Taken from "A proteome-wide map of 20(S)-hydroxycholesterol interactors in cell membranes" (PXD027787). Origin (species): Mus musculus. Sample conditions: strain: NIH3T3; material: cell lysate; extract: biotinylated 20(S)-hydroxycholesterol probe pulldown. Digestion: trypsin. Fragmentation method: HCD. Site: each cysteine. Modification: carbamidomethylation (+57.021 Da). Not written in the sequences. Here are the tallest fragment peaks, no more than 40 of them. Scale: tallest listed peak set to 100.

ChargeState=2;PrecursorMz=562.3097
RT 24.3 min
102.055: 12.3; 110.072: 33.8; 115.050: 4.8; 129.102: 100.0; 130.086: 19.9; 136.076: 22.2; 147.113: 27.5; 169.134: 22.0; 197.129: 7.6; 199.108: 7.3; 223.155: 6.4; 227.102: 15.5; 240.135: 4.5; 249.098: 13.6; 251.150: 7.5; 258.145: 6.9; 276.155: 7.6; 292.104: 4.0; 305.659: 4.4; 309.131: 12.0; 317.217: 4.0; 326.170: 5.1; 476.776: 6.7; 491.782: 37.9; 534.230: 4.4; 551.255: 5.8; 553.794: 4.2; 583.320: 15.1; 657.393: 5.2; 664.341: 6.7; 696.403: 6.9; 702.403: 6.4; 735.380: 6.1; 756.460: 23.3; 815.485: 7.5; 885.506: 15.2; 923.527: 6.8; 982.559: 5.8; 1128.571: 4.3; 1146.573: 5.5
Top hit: (+43.01)-QHIELALEK
Assignment confidence: 0.90
Modified residues: carbamylation on the N-terminus
Chemical formula: C49H82N14O16
Calculated monoisotopic mass: 1122.6033 Da
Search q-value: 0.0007
Protein match: MICOS complex subunit Mic60 (Immt, Q8CAQ8)
Protein positions: 427-435
Fragment annotation: 102.06 is imm(E), 110.07 is imm(H), 129.10 is y1-H2O, 130.09 is y1-NH3, 147.11 is y1, 258.15 is y2-H2O, 276.16 is y2, 292.10 is b2-NH3, 309.13 is b2, 476.78 is y8++, 534.23 is b4-NH3, 551.26 is b4, 553.79 is precursor-NH3++, 664.34 is b5, 702.40 is y6, 735.38 is b6, 815.49 is y7